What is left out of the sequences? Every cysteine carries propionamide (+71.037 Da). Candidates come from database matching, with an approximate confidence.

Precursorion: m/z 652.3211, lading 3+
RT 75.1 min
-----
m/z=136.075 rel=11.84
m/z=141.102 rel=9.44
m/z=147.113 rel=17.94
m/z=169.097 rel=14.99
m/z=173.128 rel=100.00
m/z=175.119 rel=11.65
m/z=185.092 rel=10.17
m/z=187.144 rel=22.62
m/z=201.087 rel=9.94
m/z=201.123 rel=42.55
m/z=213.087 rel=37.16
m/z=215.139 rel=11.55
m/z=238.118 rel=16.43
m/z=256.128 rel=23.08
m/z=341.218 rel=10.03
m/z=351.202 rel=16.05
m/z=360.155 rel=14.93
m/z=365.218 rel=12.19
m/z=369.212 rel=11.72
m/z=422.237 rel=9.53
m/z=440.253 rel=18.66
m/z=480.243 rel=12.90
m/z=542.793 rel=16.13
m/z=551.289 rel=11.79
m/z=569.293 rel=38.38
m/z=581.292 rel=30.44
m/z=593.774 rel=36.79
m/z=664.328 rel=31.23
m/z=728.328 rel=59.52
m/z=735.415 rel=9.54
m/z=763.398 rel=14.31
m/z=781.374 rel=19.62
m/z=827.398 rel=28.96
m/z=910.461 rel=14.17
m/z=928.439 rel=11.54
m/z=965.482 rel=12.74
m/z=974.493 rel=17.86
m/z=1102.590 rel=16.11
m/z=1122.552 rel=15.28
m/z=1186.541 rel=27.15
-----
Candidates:
* SLPASLAEPDFVM(ox)TDFAK | high
Formula: C88H135N19O29S; Precursor mass error: +1.1 ppm; Cleavages seen: 9 of 17; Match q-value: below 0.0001; Organism: Bos taurus; Measured neutral mass: 1953.941 Da; Order not fixed by the main ion series: S1-L2, P3-A4, S5-E8, P9-F11, F16-A17
Fragment annotation:
141.102 → internal-PA-28
147.113 → y_1
169.097 → internal-PA
173.128 → a_2
185.092 → internal-PD-28
201.087 → internal-AE
201.123 → b_2
213.087 → internal-PD
238.118 → internal-PAS-18
256.128 → internal-PAS
341.218 → a_4
351.202 → b_4-18
360.155 → internal-PDF
365.218 → y_3
369.212 → b_4
440.253 → internal-PASLA
480.243 → y_4
569.293 → internal-PASLAE
581.292 → y_5
593.774 → y_10^2
664.328 → y_6-64
728.328 → y_6
763.398 → y_7-64
827.398 → y_7
910.461 → y_8-64
1122.552 → y_10-64
1186.541 → y_10

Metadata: Sample origin: Bos taurus. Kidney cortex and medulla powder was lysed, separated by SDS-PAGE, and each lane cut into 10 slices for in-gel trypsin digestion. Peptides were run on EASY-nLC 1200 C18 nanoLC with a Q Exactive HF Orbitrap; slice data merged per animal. Experimental condition: strain: German Holstein; material: kidney cortex and medulla; medium: total mixed ration, 15% crude protein. The proteins had been digested by trypsin. The instrument was Q Exactive HF.